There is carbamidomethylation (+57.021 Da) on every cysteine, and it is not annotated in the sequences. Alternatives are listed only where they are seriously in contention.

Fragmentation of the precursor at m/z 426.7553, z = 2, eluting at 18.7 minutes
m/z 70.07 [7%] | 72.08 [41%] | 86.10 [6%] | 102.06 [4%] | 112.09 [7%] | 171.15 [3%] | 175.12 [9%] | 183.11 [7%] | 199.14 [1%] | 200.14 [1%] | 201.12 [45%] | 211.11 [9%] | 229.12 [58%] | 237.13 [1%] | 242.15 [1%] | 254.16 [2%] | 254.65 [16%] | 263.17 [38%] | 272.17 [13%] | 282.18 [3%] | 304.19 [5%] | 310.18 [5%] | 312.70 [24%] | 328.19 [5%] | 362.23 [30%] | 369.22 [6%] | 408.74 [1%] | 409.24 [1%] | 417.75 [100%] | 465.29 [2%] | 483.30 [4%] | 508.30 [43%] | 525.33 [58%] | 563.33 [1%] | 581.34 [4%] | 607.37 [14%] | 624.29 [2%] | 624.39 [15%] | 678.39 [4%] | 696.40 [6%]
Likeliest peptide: EVVPRPR
Reliability: probable, 95%
Formula: C37H65N13O10
Calculated monoisotopic mass: 851.4977 Da
From protein: Fibronectin (FN1, P02751)
Taxon: Homo sapiens
Observed mass: 851.496 Da
Residues whose order the peaks leave open: P4-R5
Peak labels:
y1 175.12
y2 272.17
y4 525.33
y4++ 263.17
y5 624.39
y5++ 312.70
y6++ 362.23
b2 229.12
b3 328.19
b5 581.34
b6 678.39
y2-H2O 254.16
y4-NH3 508.30
y4-NH3++ 254.65
y5-NH3 607.37
y5-NH3++ 304.19
b2-H2O 211.11
b3-H2O 310.18
b5-H2O 563.33
a1 102.06
a2 201.12
parent-H2O++ 417.75
VV-CO internal 171.15
VV internal 199.14
immonium P 70.07
immonium V 72.08
immonium R-NH3 112.09

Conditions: Biological source: Homo sapiens. Protein cleavage by trypsin. These are HCD spectra.